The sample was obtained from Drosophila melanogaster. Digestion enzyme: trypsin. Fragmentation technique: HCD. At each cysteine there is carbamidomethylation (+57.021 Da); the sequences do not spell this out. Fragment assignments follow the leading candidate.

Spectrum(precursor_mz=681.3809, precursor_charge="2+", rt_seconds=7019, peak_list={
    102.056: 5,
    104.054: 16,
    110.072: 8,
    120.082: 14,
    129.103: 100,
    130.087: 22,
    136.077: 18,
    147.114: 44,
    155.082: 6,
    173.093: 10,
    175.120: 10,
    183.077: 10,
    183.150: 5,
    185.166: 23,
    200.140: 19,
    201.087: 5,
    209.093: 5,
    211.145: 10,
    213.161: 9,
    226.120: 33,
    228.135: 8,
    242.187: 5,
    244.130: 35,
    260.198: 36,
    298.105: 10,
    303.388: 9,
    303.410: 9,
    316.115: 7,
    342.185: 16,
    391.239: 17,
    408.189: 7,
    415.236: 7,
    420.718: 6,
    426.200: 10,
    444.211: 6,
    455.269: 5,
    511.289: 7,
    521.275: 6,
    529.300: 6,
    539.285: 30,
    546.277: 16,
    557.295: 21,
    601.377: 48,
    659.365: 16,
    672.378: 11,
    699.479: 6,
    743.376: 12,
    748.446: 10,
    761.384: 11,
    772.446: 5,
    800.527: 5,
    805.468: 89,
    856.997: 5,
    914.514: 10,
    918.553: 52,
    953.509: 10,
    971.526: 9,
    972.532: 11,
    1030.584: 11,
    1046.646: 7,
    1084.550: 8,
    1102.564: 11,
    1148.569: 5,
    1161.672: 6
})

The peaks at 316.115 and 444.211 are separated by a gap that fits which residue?
The spacing comes out at 128.096. That corresponds to lysine (K), residue mass 128.095.

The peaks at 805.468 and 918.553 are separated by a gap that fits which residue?
The observed gap, 113.085, agrees with the residue mass of leucine or isoleucine (L/I), 113.084.

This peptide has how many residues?
12 amino acid residues.

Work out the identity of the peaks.
mz,ion
147.114,y1 +K
260.198,y2 +I
391.239,y3 +M
601.377,y5 +PL
748.446,y6 +F
805.468,y7 +G
918.553,y8 +I
1046.646,y9 +K
1161.672,y10 +D
201.087,b2 +EA
316.115,b3 +D
444.211,b4 +K
557.295,b5 +I
761.384,b7 +GF
971.526,b9 +PL
1102.564,b10 +M
129.103,y1-18
130.087,y1-17
242.187,y2-18
183.077,b2-18
298.105,b3-18
426.200,b4-18
539.285,b5-18
743.376,b7-18
420.718,b8-18^2
953.509,b9-18
1084.550,b10-18
102.056,a1
173.093,a2
529.300,a5
672.378,prec-18^2
183.150,internal-PL-28
211.145,internal-PL
244.130,internal-DK
342.185,internal-PLM
415.236,internal-IGFP
455.269,internal-PLMI
104.054,Imm-M
120.082,Imm-F

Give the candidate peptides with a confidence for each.
* EADKIGFPLMIK (confident, 99%)

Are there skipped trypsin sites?
The count is 1, after K4.

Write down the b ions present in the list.
b2, b3, b4, b5, b7, b9 and b10.

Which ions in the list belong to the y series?
y1, y2, y3, y5, y6, y7, y8, y9 and y10.